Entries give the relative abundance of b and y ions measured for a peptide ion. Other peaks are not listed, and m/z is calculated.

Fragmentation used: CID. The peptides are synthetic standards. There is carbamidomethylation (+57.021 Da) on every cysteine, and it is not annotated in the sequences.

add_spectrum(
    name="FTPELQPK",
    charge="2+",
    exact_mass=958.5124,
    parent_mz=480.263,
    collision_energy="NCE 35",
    peak_mz=[244.166,249.123,356.205,711.404],
    abundance=[10,180,999,440],
    annotation=["y2+","b2+","y6++","y6+"]
)

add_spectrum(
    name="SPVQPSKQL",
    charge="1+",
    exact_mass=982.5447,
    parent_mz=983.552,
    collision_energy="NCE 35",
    peak_mz=[284.160,388.255,412.219,475.287,509.272,572.340,596.304,700.399,724.399,799.467,852.457,896.520],
    abundance=[10,40,150,20,30,999,50,110,340,120,410,30],
    annotation=["b3+","y3+","b4+","y4+","b5+","y5+","b6+","y6+","b7+","y7+","b8+","y8+"]
)

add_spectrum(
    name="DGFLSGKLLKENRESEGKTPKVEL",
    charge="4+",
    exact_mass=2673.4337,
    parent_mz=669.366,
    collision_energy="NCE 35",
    peak_mz=[320.124,433.208,436.266,488.308,496.267,520.240,539.281,544.303,581.979,585.361,594.835,608.825,619.674,620.987,651.856,657.369,686.408,697.367,700.067,705.357,719.074,729.907,743.897,748.085,772.417,785.780,794.428,805.439,808.418,818.441,834.802,837.944,848.454,853.810,871.525,872.465,902.465,929.007,930.976,931.525,985.549,995.024],
    abundance=[80,10,80,10,50,10,10,30,20,140,20,20,30,20,40,40,80,100,20,100,60,10,50,879,120,999,60,130,40,20,150,10,100,10,10,60,250,40,10,40,30,80],
    annotation=["b3+","b4+","y8++","y4+","y13+++","b5+","y14+++","y10++","y15+++","y5+","b11++","y11++","y16+++","b17+++","b12++","y17+++","y6+","b19+++","y18+++","b7+","y19+++","b13++","y13++","y20+++","b21+++","y21+++","b14++","b22+++","y14++","b8+","y22+++","b15++","b23+++","y23+++","y8+","y15++","b16++","y16++","b17++","b9+","y17++","b18++"]
)

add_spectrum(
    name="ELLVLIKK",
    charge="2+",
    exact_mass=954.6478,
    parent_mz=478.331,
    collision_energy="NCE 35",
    peak_mz=[147.113,243.134,275.208,300.726,356.218,357.268,388.292,413.810,455.286,501.376,568.370,600.444,681.455,713.528,809.549,826.612],
    abundance=[110,340,200,20,220,250,290,310,330,999,140,629,180,919,90,30],
    annotation=["y1+","b2+","y2+","y5++","b3+","y6++","y3+","y7++","b4+","y4+","b5+","y5+","b6+","y6+","b7+","y7+"]
)

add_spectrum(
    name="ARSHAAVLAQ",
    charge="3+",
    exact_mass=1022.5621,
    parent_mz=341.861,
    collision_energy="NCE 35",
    peak_mz=[147.076,218.114,297.659,347.193,403.735,439.254],
    abundance=[140,30,20,60,430,999],
    annotation=["y1+","y2+","b6++","b7++","b8++","b9++"]
)

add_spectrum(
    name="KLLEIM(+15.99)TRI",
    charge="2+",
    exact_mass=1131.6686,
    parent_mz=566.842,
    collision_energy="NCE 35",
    peak_mz=[242.186,242.660,288.203,325.189,355.270,372.720,389.251,389.710,423.244,446.252,484.313,501.294,502.794,536.286,597.397,649.370,744.432,778.413,845.480,891.497,1004.581],
    abundance=[132,44,29,15,88,15,88,29,15,44,132,367,59,264,88,382,29,500,15,999,602],
    annotation=["b2+","b4++","y2+","y5++","b3+","b6++","y3+","y6++","b7++","y7++","b4+","b8++","y8++","y4+","b5+","y5+","b6+","y6+","b7+","y7+","y8+"]
)

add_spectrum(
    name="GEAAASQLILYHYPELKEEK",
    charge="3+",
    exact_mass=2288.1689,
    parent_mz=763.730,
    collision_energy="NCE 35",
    peak_mz=[258.108,276.155,329.146,400.183,436.740,487.215,518.271,586.801,615.273,646.377,668.333,724.875,728.357,781.417,837.959,841.441,872.472,901.988,942.996,945.504,954.525,981.023,1007.518,1016.541,1035.536,1052.060,1072.039,1254.648],
    abundance=[90,10,60,50,10,20,20,30,20,20,120,290,40,180,170,70,50,180,20,879,30,999,140,589,20,729,10,10],
    annotation=["b3+","y2+","b4+","b5+","y7++","b6+","y8++","y9++","b7+","y5+","y10++","y11++","b8+","y12++","y13++","b9+","y7+","y14++","b17++","y15++","b10+","y16++","b18++","y17++","y8+","y18++","b19++","b12+"]
)

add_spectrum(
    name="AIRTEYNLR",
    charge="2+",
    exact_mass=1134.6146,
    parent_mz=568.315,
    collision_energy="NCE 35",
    peak_mz=[175.119,185.128,288.203,341.230,367.695,398.203,402.246,424.717,442.277,476.254,481.259,532.796,565.309,571.320,694.352,734.383,795.400,848.426,961.510],
    abundance=[224,75,104,268,60,60,164,60,60,134,60,75,15,45,343,253,999,522,462],
    annotation=["y1+","b2+","y2+","b3+","b6++","y6++","y3+","b7++","b4+","y7++","b8++","y8++","y4+","b5+","y5+","b6+","y6+","b7+","b8+"]
)

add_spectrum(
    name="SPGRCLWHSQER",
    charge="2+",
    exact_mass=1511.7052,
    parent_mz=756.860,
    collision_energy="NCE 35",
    peak_mz=[242.114,304.162,336.168,398.215,432.220,478.241,497.737,519.252,541.253,558.245,605.283,636.307,656.311,664.817,669.804,671.329,713.344,842.390,857.409,955.474,994.468,1081.500,1115.505,1209.558,1338.601],
    abundance=[29,58,29,203,101,43,58,376,159,145,188,174,984,999,261,203,333,550,478,319,478,159,608,72,796],
    annotation=["b3+","y2+","b6++","b4+","y3+","y7++","b8++","y4+","b9++","b5+","b10++","y9++","y5+","y10++","b11++","b6+","y11++","y6+","b7+","y7+","b8+","b9+","y8+","b10+","b11+"]
)

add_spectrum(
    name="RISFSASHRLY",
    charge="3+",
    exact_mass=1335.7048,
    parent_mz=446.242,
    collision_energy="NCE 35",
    peak_mz=[135.600,182.081,226.137,270.192,295.165,296.166,331.685,338.182,357.224,373.701,375.201,417.217,451.266,490.751,504.293,521.781,534.267,578.323,588.325,590.809,591.325,662.362,675.357,746.394,749.394,833.426],
    abundance=[80,230,20,70,749,70,20,759,200,370,100,170,230,30,440,460,50,699,999,40,589,659,779,220,210,50],
    annotation=["b2++","y1+","y3++","b2+","y2+","b5++","b6++","y5++","b3+","y6++","b7++","y7++","y3+","y8++","b4+","b9++","y9++","b10++","y4+","y10++","b5+","b6+","y5+","y6+","b7+","y7+"]
)